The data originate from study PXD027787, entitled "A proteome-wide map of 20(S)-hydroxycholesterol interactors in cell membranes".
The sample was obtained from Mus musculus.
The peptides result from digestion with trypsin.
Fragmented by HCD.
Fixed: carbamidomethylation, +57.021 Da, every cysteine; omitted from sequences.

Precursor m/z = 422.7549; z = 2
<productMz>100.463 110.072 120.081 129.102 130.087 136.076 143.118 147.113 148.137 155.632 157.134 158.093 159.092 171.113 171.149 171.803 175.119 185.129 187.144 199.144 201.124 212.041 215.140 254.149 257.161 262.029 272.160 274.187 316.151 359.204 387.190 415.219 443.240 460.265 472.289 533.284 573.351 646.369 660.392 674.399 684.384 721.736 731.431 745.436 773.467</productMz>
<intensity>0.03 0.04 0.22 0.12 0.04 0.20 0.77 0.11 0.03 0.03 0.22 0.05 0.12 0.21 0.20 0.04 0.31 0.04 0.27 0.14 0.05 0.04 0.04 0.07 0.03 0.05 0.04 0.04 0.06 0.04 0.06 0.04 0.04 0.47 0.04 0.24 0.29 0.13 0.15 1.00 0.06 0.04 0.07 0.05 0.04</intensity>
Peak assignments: y1 175.119 | y2 274.187 | y3 460.265 | y4 573.351 | y5 674.399 | y6 773.467 | b2 171.113 | b3 272.160 | y1-NH3 158.093 | y2-NH3 257.161 | y3-NH3 443.240 | b3-H2O 254.149 | a2 143.118 | internal TL-CO 187.144 | internal VT 201.124 | internal TL 215.140 | W immonium 159.092
Proposed peptides:
1. AVTLWVR, 0.99
Modifications: none
Calculated mass: 843.4967 Da
Mass error: -1.7 ppm
Bonds covered: 6 of 6
Source protein: GDP-fucose protein O-fucosyltransferase 1 (Pofut1, Q91ZW2)
Species: Mus musculus